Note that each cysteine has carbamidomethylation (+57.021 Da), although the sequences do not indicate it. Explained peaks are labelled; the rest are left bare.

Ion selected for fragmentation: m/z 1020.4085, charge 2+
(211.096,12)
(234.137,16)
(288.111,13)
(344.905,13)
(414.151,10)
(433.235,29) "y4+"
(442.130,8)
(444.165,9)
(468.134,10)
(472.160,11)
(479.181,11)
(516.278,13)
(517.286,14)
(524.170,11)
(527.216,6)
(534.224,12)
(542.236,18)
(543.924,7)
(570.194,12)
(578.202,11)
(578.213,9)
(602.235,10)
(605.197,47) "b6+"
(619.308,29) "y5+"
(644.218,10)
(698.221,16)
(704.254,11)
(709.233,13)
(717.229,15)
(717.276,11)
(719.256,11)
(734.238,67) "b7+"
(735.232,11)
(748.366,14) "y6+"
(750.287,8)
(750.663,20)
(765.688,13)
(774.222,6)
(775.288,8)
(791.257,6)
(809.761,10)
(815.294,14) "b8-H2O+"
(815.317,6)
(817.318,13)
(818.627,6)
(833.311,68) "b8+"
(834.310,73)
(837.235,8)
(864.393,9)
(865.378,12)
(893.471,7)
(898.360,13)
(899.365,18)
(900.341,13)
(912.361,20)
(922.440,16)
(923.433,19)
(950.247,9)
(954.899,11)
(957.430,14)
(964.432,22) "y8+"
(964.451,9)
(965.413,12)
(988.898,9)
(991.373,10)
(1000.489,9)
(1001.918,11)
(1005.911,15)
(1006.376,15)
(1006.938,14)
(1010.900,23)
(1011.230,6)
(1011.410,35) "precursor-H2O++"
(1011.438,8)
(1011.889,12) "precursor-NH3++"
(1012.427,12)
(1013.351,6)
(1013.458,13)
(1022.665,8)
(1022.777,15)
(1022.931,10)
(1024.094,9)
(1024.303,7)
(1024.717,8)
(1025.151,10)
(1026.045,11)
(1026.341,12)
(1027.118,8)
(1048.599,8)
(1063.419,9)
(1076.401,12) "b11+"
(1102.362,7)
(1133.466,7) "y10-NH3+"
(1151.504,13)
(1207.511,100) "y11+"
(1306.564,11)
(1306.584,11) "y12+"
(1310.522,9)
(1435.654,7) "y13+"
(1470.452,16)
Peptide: DEDSGTEVGEGTDEWAQSK (very likely, 90%)
Modifications: none; Intensity explained: 32%; Backbone bonds with an ion: 7 of 18; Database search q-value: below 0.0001; Measured neutral mass: 2038.802 Da

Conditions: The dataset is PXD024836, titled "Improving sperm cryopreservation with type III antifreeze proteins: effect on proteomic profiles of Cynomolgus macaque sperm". Sample conditions: organism: Macaca fascicularis; material: sperm. Enzyme used for proteolysis: trypsin. Source instrument: timsTOF Pro.